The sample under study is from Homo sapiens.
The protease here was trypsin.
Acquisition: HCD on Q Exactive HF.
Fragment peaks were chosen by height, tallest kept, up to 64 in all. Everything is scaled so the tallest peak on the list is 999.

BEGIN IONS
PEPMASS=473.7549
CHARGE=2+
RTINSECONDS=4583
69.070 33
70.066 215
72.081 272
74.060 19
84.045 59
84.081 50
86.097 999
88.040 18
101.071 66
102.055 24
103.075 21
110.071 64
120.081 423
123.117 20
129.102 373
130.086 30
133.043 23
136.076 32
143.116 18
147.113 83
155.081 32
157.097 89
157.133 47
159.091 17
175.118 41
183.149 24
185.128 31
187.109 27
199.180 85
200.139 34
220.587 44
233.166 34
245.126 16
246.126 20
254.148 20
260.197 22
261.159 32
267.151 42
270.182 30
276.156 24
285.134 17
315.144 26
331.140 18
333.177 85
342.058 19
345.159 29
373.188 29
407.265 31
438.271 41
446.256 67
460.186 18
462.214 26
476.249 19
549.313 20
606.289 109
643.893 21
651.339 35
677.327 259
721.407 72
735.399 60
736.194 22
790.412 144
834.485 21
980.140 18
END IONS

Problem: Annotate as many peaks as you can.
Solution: y1 = 147.113, y2 = 276.156, y3 = 333.177, y4 = 446.256, y5 = 606.289, y6 = 677.327, y7 = 790.412, b2 = 157.097, b3 = 270.182, y1-NH3 = 130.086, a2 = 129.102, IA-CO internal = 157.133, IA internal = 185.128, C[Carbamidomethyl]IG internal = 331.140, IAC[Carbamidomethyl] internal = 345.159, C[Carbamidomethyl]IGE internal = 460.186, immonium V = 72.081, immonium E-H2O = 84.045, immonium K-NH3 = 84.081, immonium L/I = 86.097, immonium E = 102.055, immonium C(cam) = 133.043

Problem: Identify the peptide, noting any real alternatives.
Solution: GVIAC[Carbamidomethyl]IGEK
Estimated confidence: confident, 99%

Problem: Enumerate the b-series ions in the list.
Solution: b2 and b3.